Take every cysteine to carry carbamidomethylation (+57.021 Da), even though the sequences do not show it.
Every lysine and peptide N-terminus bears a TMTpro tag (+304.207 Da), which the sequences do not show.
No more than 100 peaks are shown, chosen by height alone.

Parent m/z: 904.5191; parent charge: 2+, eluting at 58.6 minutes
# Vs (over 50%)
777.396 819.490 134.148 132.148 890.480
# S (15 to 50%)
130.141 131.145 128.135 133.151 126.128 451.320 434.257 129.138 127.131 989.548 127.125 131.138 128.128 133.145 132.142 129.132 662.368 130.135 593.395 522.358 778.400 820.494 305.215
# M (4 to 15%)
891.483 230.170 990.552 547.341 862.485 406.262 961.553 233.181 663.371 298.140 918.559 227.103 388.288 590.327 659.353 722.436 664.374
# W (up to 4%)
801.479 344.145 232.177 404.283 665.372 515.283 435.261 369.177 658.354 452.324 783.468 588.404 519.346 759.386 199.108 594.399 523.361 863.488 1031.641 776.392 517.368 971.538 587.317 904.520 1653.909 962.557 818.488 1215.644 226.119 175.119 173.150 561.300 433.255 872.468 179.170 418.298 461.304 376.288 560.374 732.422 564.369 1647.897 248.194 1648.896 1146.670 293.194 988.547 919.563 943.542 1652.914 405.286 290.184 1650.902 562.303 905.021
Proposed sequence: ELDDLVPEAAK
Conf.: confident
Molecular formula: C68[13C]14H136N14[15N]4O26; Matched intensity: 92%; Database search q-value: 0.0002; Precursor neutral mass: 1807.024 Da; Residues the ladder does not order: none
Identified fragments: 451.320 -> y1, 522.358 -> y2, 593.395 -> y3, 722.436 -> y4, 819.490 -> y5, 918.559 -> y6, 1031.641 -> y7, 1146.670 -> y8, 434.257 -> b1, 547.341 -> b2, 662.368 -> b3, 777.396 -> b4, 890.480 -> b5, 989.548 -> b6, 1215.644 -> b8, 801.479 -> y5-H2O, 759.386 -> b4-H2O, 872.468 -> b5-H2O, 971.538 -> b6-H2O, 406.262 -> a1, 519.346 -> a2, 862.485 -> a5, 961.553 -> a6, 904.520 -> parent^2+, 199.108 -> internal PE-CO, 227.103 -> internal PE, 298.140 -> internal PEA, 344.145 -> internal LDD, 369.177 -> internal PEAA, 305.215 -> intact tag, 126.128 -> reporter ion, 127.125 -> reporter ion, 127.131 -> reporter ion, 128.128 -> reporter ion, 128.135 -> reporter ion, 129.132 -> reporter ion, 129.138 -> reporter ion, 130.135 -> reporter ion, 130.141 -> reporter ion, 131.138 -> reporter ion, 131.145 -> reporter ion, 132.142 -> reporter ion, 132.148 -> reporter ion, 133.145 -> reporter ion, 133.151 -> reporter ion, 134.148 -> reporter ion, 435.261 -> b1 iso1, 452.324 -> y1 iso1, 523.361 -> y2 iso1, 594.399 -> y3 iso1, 663.371 -> b3 iso1, 664.374 -> b3 iso2, 665.372 -> b3 iso3, 778.400 -> b4 iso1, 820.494 -> y5 iso1, 863.488 -> a5 iso1, 891.483 -> b5 iso1, 905.021 -> parent^2+ iso1, 919.563 -> y6 iso1, 962.557 -> a6 iso1, 990.552 -> b6 iso1

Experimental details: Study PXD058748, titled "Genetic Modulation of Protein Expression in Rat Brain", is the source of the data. The sample originates from Rattus norvegicus. Sample conditions: material: whole brain. Proteins were subjected to digestion with trypsin. The spectra come from Orbitrap Fusion, and fragmentation was by HCD.